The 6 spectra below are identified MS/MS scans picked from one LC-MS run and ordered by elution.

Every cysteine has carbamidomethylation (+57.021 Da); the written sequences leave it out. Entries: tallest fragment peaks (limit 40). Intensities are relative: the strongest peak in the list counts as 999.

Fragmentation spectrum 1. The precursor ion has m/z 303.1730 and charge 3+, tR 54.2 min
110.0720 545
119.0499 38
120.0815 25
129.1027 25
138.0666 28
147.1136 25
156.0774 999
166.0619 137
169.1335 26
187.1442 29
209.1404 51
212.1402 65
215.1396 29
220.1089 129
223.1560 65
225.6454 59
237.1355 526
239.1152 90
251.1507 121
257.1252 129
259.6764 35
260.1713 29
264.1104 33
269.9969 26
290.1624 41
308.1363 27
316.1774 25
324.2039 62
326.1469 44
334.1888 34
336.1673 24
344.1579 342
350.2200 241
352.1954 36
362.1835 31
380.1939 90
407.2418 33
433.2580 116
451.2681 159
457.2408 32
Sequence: VHITLSTH
Confidence in the match: 0.99
Runners-up: -
Error: +5.3 ppm
Protein's organism: Homo sapiens
Order taken from the database: V1-H2
Labelled peaks: Imm-H 110.0720, y1-H2O 138.0666, y1 156.0774, int IT-CO 187.1442, a2 209.1404, int IT 215.1396, int HI-CO 223.1560, b2 237.1355, y2-H2O 239.1152, int HI 251.1507, y2 257.1252, y3-H2O 326.1469, y3 344.1579, b3 350.2200, b4-H2O 433.2580, b4 451.2681, y4 457.2408

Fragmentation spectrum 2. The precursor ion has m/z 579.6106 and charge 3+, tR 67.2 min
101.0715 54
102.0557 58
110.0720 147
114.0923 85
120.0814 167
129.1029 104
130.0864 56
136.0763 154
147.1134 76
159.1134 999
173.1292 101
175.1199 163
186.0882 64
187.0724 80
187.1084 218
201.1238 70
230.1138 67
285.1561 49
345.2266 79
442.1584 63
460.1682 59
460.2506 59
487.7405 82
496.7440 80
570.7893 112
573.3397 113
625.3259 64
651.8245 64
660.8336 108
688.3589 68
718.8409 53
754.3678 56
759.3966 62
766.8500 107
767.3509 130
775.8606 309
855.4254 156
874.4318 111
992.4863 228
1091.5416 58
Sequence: SVDDTQVHTEYSSLR
Confidence in the match: 0.99
Runners-up: -
Error: +5.0 ppm
Protein's organism: Homo sapiens
Order taken from the database: S1-V2, T5-Q6, Y11-L14
Labelled peaks: Imm-Q 101.0715, Imm-E 102.0557, Imm-H 110.0720, Imm-Y 136.0763, a2 159.1134, int SL-CO 173.1292, y1 175.1199, b2 187.1084, int SL 201.1238, int TQ 230.1138, int DDTQ 460.1682, y8-H2O 2+ 487.7405, y8 2+ 496.7440, y5 625.3259, y11-H2O 2+ 651.8245, y11 2+ 660.8336, y6 754.3678, y13-H2O 2+ 766.8500, y13-NH3 2+ 767.3509, y13 2+ 775.8606, y7 855.4254, y8 992.4863, y9 1091.5416

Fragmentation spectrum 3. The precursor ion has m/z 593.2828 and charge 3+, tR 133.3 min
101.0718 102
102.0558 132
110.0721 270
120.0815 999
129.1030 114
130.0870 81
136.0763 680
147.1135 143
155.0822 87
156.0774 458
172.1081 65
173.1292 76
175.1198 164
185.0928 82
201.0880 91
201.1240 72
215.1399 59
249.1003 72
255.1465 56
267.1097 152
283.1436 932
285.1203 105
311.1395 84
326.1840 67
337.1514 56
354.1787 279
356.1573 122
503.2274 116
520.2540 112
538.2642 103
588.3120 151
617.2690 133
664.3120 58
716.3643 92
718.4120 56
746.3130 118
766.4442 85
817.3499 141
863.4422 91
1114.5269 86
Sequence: FYPGQAPSLAENFAEH
Confidence in the match: 0.99
Runners-up: -
Error: +8.9 ppm
Protein's organism: Homo sapiens
Order taken from the database: F1-Y2, P3-A6, P7-L9
Labelled peaks: Imm-Q 101.0718, Imm-E 102.0558, Imm-H 110.0721, Imm-F 120.0815, Imm-Y 136.0763, int PG 155.0822, y1 156.0774, int SL-CO 173.1292, int PS 185.0928, int AE 201.0880, int SL 201.1240, y2-H2O 267.1097, a2 283.1436, y2 285.1203, b2 311.1395, int PGQA 354.1787, y3 356.1573, y4 503.2274, int PGQAPS 538.2642, y5 617.2690, b6 664.3120, y6 746.3130, y7 817.3499, y10 1114.5269

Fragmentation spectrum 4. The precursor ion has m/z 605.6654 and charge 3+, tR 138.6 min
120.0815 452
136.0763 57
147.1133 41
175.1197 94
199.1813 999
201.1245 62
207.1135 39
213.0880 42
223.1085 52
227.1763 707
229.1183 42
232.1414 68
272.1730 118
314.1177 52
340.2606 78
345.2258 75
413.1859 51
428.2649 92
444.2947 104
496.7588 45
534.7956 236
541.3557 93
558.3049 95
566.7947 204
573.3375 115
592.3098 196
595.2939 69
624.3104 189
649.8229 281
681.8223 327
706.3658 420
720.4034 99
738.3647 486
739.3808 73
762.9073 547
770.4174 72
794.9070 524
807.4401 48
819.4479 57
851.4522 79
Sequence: LLILDDSVEM(+15.99)EIRPR
Confidence in the match: 0.99
Runners-up: -
Error: +7.5 ppm
Protein's organism: Homo sapiens
Order taken from the database: S7-E11, I12-R13
Labelled peaks: y1 175.1197, a2 199.1813, int LD-CO 201.1245, b2 227.1763, int LD 229.1183, y2 272.1730, b3 340.2606, y9-CH4SO 2+ 534.7956, y4 541.3557, y9 2+ 566.7947, y10-CH4SO 2+ 592.3098, y10 2+ 624.3104, y11-CH4SO 2+ 649.8229, y11 2+ 681.8223, y12-CH4SO 2+ 706.3658, y12 2+ 738.3647, y13-CH4SO 2+ 762.9073, y13 2+ 794.9070, y14-CH4SO 2+ 819.4479, y14 2+ 851.4522

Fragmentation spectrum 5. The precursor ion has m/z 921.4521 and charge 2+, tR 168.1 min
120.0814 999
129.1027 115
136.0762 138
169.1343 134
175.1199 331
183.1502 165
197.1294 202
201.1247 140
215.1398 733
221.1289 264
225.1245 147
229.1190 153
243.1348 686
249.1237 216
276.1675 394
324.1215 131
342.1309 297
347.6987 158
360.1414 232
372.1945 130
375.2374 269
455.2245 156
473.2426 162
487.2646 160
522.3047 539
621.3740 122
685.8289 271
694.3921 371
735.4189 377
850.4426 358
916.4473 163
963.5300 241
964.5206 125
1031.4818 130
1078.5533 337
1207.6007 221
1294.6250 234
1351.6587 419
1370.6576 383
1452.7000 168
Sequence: ELFTGSEDLDNVFVTR
Confidence in the match: 0.99
Runners-up: -
Error: +2.9 ppm
Protein's organism: Homo sapiens
Order taken from the database: E1-L2
Labelled peaks: Imm-F 120.0814, y1 175.1199, int VT 201.1247, a2 215.1398, int FT-CO 221.1289, b2-H2O 225.1245, int DL 229.1190, b2 243.1348, int FT 249.1237, y2 276.1675, b3-H2O 372.1945, y3 375.2374, b4-H2O 473.2426, y4 522.3047, y5 621.3740, y6 735.4189, y7 850.4426, y8 963.5300, y9 1078.5533, y10 1207.6007, y11 1294.6250, y12 1351.6587, y13 1452.7000

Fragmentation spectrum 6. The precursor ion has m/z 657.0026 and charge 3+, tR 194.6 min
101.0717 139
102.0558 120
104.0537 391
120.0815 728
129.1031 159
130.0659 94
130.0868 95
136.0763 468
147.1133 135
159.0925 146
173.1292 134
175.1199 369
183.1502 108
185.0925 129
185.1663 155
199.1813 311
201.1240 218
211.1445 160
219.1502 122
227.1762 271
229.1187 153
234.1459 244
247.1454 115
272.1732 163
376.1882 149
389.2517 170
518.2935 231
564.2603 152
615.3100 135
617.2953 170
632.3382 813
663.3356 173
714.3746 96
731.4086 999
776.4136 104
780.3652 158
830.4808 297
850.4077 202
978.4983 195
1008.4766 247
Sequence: VLQM(+15.99)EYLDMVVNETLR
Confidence in the match: 0.99
Runners-up: -
Error: +8.3 ppm
Protein's organism: Homo sapiens
Order taken from the database: V1-E5, L7-D8, T14-L15
Labelled peaks: Imm-Q 101.0717, Imm-E 102.0558, Imm-M 104.0537, Imm-Y 136.0763, y1 175.1199, a2 185.1663, int LD-CO 201.1240, int LD 229.1187, y3 389.2517, y4 518.2935, y5-NH3 615.3100, b5 617.2953, y5 632.3382, y6-NH3 714.3746, y6 731.4086, b6 780.3652, y7 830.4808, b8 1008.4766

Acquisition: This one is from Homo sapiens. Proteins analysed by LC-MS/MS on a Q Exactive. Sample conditions: method: Q Exactive, LC-MS/MS. Fragmentation by HCD.